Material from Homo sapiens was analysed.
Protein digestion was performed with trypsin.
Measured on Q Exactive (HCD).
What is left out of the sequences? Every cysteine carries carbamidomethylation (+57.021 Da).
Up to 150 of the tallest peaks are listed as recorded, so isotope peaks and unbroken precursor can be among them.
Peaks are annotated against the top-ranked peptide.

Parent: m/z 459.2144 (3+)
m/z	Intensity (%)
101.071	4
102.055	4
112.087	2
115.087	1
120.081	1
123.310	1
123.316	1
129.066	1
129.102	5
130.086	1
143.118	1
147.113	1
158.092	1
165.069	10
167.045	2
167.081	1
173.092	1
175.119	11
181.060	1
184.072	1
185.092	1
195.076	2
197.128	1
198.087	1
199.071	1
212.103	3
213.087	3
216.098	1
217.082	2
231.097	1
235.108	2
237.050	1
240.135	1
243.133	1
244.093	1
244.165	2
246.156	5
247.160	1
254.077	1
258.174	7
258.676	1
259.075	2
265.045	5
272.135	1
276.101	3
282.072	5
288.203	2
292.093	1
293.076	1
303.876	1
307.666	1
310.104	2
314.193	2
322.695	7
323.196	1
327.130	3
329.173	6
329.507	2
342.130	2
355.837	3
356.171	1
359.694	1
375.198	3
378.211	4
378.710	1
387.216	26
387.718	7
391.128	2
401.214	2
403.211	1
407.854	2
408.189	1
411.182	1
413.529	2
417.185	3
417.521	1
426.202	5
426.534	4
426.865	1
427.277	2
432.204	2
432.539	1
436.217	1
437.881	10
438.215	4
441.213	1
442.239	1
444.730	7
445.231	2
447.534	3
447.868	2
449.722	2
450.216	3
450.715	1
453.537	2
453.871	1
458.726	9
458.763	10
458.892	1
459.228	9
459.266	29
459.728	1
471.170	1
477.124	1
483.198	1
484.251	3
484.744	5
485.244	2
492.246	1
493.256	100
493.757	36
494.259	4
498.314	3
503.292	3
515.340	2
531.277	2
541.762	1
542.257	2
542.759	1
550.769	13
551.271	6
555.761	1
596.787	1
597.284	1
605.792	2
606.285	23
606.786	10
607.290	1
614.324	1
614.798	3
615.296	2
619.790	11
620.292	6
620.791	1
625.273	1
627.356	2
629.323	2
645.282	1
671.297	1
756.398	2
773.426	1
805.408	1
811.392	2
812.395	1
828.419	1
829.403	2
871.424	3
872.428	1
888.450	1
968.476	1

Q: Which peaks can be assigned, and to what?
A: y_8^2 at 493.256; y_8^2 isotope at 493.757; y_6^2 at 387.216; y_10-NH3^2 at 606.285; y_9^2 at 550.769; y_1 at 175.119; y_10-NH3^2 isotope at 606.786; p-CH4SO^3 at 437.881; y_6^2 isotope at 387.718; y_7^2 at 444.730; y_5^2 at 322.695; y_4^2 at 258.174; y_8^3 at 329.173; y_9^2 isotope at 551.271; y_8-NH3^2 at 484.744; imm. Q at 101.071; p-CH4SO^3 isotope at 438.215; imm. E at 102.055; y_8^2 2nd isotope at 494.259; y_6-H2O^2 at 378.211; y_10^2 at 614.798; b_2 at 276.101; y_8-H2O^2 at 484.251; int(DP) at 213.087; b_3-CH4SO at 327.130; y_7-NH3 at 871.424; y_4-NH3 at 498.314; b_2-CH4SO at 212.103; b_2-NH3 at 259.075; y_10-H2O^2 at 605.792; b_3 at 391.128; p-NH3^3 at 453.537; y_7^2 isotope at 445.231; y_8^3 isotope at 329.507; imm. R-NH3 at 112.087; y_5-NH3 at 627.356; y_9-NH3^2 at 542.257; y_6-NH3 at 756.398; y_4 at 515.340; y_8-NH3^2 isotope at 485.244; y_10^2 isotope at 615.296; y_3-NH3 at 427.277; y_2-NH3 at 314.193; int(PDE) at 342.130; p-NH3^3 isotope at 453.871; int(DP-CO) at 185.092; y_7-NH3^2 at 436.217; y_5^2 isotope at 323.196; y_10-NH3^2 2nd isotope at 607.290; y_1-NH3 at 158.092; y_4^2 isotope at 258.676; int(QD-CO) at 216.098; y_6 at 773.426; y_6-H2O^2 isotope at 378.710; y_7-NH3 isotope at 872.428; int(PDEE) at 471.170; y_9-H2O^2 at 541.762; y_8-NH3 at 968.476; y_7 at 888.450; y_9-NH3^2 isotope at 542.759; int(QD) at 244.093

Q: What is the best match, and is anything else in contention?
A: M[Oxidation]QDPDEEALRR - 99%